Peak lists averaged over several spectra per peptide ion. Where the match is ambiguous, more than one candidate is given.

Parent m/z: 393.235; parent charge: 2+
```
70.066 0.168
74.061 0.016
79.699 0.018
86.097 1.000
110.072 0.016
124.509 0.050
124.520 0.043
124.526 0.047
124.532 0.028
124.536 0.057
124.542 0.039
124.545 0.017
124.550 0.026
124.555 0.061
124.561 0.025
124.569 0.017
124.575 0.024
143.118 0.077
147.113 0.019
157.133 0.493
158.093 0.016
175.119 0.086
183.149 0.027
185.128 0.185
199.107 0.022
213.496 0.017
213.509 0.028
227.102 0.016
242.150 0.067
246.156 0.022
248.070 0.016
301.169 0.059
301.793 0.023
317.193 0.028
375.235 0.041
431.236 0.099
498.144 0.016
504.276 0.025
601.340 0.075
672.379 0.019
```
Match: LAGINAAR, low, 60%; or LAGLNAAR, low, 40%
Fragment ions, assuming the first: 86.097 is immonium L/I; 157.133 is a2; 158.093 is y1-NH3; 175.119 is y1; 185.128 is b2; 242.150 is b3; 246.156 is y2; 317.193 is y3; 431.236 is y4; 601.340 is y6; 672.379 is y7

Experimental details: The material is from Escherichia coli. Fragmentation was carried out by HCD.